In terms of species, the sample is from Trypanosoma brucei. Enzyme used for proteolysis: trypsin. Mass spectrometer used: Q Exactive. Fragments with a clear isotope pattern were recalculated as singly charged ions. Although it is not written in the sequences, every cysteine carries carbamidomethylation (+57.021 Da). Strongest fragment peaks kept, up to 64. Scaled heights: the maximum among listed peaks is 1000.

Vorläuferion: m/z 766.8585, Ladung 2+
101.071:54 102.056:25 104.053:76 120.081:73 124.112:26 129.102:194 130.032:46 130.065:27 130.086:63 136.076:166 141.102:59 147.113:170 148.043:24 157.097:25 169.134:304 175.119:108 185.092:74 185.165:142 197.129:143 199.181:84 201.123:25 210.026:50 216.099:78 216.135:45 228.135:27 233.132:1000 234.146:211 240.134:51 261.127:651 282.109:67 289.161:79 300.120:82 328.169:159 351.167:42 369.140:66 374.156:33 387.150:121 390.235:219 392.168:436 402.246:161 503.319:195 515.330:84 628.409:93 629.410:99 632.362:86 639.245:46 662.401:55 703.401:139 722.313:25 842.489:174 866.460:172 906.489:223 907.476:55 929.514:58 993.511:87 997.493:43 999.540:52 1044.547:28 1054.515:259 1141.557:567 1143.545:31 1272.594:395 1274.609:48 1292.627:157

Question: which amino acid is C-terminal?
Lysine, symbol K.

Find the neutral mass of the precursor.
First m/z − 1.00728, then × 2: 1531.702 Da.

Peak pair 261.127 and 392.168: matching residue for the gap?
A residue mass of 131.040, that of methionine (M), matches the observed gap of 131.041.

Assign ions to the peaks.
a(2): 233.132
b(2): 261.127
y(11): 1141.557
b(3): 392.168
y(12): 1272.594
y(10): 1054.515
y(4): 390.235
y(2): 234.146
y(5): 503.319
y(1)-H2O: 129.102
y(8): 866.460
y(1): 147.113
imm. Y: 136.076
b(3)-CH4SO: 328.169
b(2)-CH4SO: 197.129
y(7): 703.401
y(6): 632.362
imm. M: 104.053
y(1)-NH3: 130.086
y(2)-H2O: 216.135
b(3)-H2O: 374.156
imm. E: 102.056
int(GV): 157.097

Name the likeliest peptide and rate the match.
M[Oxidation]LMSGMYAELGVSK
Certainty: 99%
Other contenders: none